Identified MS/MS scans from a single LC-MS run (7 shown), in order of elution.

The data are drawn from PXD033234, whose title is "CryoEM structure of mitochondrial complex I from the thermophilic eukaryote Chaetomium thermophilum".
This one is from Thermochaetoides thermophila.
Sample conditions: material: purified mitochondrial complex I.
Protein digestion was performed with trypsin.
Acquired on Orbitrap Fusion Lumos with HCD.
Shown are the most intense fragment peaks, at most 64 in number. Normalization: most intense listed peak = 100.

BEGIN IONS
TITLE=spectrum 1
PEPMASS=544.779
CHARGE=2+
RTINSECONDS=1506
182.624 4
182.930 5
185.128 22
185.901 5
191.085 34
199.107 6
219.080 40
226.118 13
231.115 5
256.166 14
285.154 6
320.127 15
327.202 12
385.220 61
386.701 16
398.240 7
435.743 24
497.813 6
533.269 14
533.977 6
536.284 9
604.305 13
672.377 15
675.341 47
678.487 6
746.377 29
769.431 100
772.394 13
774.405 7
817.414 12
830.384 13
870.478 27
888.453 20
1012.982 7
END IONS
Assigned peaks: 672.38 [y5], 769.43 [y6], 385.22 [y6²⁺], 870.48 [y7], 435.74 [y7²⁺], 219.08 [b2], 320.13 [b3], 191.09 [a2], 199.11 [int(TP)], 226.12 [int(PQ)]
Call: SMTPQQQLR
P(correct): 90%
Modifications: none

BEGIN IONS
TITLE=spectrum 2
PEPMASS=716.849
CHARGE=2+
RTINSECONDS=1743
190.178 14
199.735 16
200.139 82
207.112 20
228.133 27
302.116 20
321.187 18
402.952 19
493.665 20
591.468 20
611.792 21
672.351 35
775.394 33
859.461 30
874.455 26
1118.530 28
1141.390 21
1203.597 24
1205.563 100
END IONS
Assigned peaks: 775.39 [y6], 874.46 [y7], 1118.53 [y9], 1205.56 [y10], 228.13 [b2], 200.14 [a2]
Call: NLSDEVDDEKLR
P(correct): 90%
Modifications: none

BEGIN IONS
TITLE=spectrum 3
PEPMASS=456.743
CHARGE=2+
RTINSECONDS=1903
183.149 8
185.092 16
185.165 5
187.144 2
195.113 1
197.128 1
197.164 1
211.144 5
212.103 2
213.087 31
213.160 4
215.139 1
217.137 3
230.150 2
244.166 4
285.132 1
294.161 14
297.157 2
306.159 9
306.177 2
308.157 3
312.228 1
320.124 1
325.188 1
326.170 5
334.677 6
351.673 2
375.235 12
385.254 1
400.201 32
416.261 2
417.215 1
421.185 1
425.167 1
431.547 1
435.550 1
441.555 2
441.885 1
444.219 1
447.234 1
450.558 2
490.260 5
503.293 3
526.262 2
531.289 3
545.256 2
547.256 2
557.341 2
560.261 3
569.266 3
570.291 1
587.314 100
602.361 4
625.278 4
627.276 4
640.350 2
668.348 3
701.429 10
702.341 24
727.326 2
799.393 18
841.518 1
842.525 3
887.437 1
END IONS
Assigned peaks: 375.24 [y3], 490.26 [y4], 587.31 [y5], 294.16 [y5²⁺], 702.34 [y6], 351.67 [y6²⁺], 799.39 [y7], 400.20 [y7²⁺], 211.14 [b2], 326.17 [b3], 625.28 [b6], 570.29 [y5-NH3], 308.16 [b3-H2O], 183.15 [a2], 185.09 [int(PD-CO)], 213.09 [int(PD)], 425.17 [int(PDPD)]
Call: LPDPDSLR
P(correct): 99%
Modifications: none

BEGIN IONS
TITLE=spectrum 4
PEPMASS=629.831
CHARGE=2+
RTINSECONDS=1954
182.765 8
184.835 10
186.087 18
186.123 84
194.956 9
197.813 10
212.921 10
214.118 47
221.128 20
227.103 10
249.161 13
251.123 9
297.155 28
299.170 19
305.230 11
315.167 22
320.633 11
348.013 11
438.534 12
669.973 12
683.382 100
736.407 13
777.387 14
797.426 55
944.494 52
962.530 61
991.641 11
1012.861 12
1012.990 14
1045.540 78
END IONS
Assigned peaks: 683.38 [y6], 797.43 [y7], 944.49 [y8], 1045.54 [y9], 214.12 [b2], 315.17 [b3], 297.16 [b3-H2O], 186.12 [a2]
Call: NVTFNPNPVTR
P(correct): 90%
Modifications: none

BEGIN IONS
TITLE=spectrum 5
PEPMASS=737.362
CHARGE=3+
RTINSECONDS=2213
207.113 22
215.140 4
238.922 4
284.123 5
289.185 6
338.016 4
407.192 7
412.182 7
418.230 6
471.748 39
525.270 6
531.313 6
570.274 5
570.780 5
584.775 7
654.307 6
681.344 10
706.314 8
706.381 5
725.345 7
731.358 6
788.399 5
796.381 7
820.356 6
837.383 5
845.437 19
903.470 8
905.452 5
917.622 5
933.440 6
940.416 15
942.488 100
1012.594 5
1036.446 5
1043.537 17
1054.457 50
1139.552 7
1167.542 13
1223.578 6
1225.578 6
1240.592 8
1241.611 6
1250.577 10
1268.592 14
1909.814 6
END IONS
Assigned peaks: 289.19 [y3], 418.23 [y4], 531.31 [y5], 845.44 [y8], 942.49 [y9], 471.75 [y9²⁺], 1043.54 [y10], 940.42 [b8], 1054.46 [b9], 1167.54 [b10], 1268.59 [b11], 1036.45 [b9-H2O], 1250.58 [b11-H2O], 207.11 [a2], 1139.55 [a10], 1240.59 [a11], 731.36 [parent-H2O³⁺], 215.14 [int(LT)], 284.12 [int(PGE)], 412.18 [int(PGEQ)], 525.27 [int(PGEQL)], 654.31 [int(PGEQLE)]
Call: SFTGREFDNLTPGEQLEAAK
P(correct): 90%
Modifications: none

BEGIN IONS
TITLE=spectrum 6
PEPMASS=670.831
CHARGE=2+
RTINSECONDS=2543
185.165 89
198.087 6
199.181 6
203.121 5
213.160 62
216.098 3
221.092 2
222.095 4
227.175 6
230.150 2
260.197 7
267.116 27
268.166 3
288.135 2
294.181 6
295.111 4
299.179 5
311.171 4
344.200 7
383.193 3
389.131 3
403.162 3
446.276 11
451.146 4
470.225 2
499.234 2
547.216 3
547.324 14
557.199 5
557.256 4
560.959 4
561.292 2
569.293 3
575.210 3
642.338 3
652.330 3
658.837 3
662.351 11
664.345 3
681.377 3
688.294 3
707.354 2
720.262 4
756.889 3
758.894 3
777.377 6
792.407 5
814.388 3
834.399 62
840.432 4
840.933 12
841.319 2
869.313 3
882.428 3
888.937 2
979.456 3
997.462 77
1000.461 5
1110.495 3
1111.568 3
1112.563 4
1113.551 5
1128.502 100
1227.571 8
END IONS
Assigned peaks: 260.20 [y2], 446.28 [y3], 547.32 [y4], 662.35 [y5], 777.38 [y6], 834.40 [y7], 997.46 [y8], 499.23 [y8²⁺], 1128.50 [y9], 1227.57 [y10], 213.16 [b2], 344.20 [b3], 979.46 [y8-H2O], 1110.50 [y9-H2O], 185.17 [a2], 221.09 [int(YG)], 267.12 [int(MY-CO)], 288.14 [int(TW)], 295.11 [int(MY)], 389.13 [int(GDDT)], 403.16 [int(DTW)], 451.15 [int(YGDD)]
Call: LVMYGDDTWLK
P(correct): 99%
Modifications: none

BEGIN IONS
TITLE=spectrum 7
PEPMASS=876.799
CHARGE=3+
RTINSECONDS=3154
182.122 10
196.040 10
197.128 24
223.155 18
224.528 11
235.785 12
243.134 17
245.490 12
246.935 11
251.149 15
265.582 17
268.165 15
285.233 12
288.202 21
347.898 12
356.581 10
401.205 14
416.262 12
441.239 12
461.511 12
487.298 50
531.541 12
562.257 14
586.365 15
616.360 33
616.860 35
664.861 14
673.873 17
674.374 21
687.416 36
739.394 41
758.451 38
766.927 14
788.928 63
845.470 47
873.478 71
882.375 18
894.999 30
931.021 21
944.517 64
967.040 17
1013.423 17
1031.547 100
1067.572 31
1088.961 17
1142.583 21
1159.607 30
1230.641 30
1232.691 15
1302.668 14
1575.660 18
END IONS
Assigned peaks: 288.20 [y2], 416.26 [y3], 487.30 [y4], 586.37 [y5], 687.42 [y6], 758.45 [y7], 873.48 [y8], 944.52 [y9], 1031.55 [y10], 1159.61 [y11], 1230.64 [y12], 1142.58 [y11-NH3], 197.13 [b2-H2O], 268.17 [b3-H2O], 1067.57 [b11-H2O], 243.13 [int(LE)], 401.21 [int(ALES)]
Call: LTALESQLAASIEAAQSADATVAQLR
P(correct): 90%
Modifications: none